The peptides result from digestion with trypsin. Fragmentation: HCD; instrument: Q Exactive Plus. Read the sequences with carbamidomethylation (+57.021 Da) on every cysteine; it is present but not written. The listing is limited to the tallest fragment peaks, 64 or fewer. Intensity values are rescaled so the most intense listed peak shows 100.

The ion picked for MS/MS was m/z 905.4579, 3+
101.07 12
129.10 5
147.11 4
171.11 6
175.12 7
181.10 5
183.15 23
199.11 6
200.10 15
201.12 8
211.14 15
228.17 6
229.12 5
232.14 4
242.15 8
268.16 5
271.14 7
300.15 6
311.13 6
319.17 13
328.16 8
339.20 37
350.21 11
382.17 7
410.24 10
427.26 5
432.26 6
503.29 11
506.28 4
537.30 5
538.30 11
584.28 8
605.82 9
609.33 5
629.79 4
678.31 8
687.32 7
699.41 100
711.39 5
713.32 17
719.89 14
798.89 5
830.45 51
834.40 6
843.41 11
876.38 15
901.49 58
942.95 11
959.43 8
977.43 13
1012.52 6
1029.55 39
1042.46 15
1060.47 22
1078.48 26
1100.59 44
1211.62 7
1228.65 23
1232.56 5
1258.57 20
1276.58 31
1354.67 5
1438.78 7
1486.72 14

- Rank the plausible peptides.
  1. DIAFHEYTTPTPIQAQAMPVALSGR, 0.99

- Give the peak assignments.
  175.12 -> y1; 232.14 -> y2; 319.17 -> y3; 432.26 -> y4; 503.29 -> y5; 699.41 -> y7; 350.21 -> y7^2; 830.45 -> y8; 901.49 -> y9; 1029.55 -> y10; 1100.59 -> y11; 1228.65 -> y12; 1438.78 -> y14; 719.89 -> y14^2; 229.12 -> b2; 300.15 -> b3; 584.28 -> b5; 713.32 -> b6; 876.38 -> b7; 977.43 -> b8; 1078.48 -> b9; 1276.58 -> b11; 687.32 -> b12^2; 1486.72 -> b13; 843.41 -> b15^2; 942.95 -> b17^2; 1012.52 -> y10-NH3; 506.28 -> y10-H2O^2; 1211.62 -> y12-NH3; 605.82 -> y12-H2O^2; 711.39 -> y14-NH3^2; 959.43 -> b8-H2O; 1060.47 -> b9-H2O; 1258.57 -> b11-H2O; 629.79 -> b11-H2O^2; 678.31 -> b12-H2O^2; 798.89 -> b14-H2O^2; 834.40 -> b15-H2O^2; 201.12 -> a2; 171.11 -> int. VA; 181.10 -> int. TP-H2O; 183.15 -> int. PI-CO; 199.11 -> int. TP; 200.10 -> int. QA; 211.14 -> int. PI; 242.15 -> int. IQ; 268.16 -> int. PVA; 271.14 -> int. AQA; 328.16 -> int. QAQ; 339.20 -> int. PIQ; 410.24 -> int. PIQA; 537.30 -> int. PTPIQ; 538.30 -> int. PIQAQ; 609.33 -> int. PIQAQA; 101.07 -> imm(Q)

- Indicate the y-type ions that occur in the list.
  y1, y2, y3, y4, y5, y7, y8, y9, y10, y11, y12 and y14.

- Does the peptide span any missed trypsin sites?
  No.

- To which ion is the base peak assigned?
  At m/z 699.41: y7, corresponding to the last 7 residues (PVALSGR), charge 1+.

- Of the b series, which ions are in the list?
  b2, b3, b5, b6, b7, b8, b9, b11, b12, b13, b15 and b17.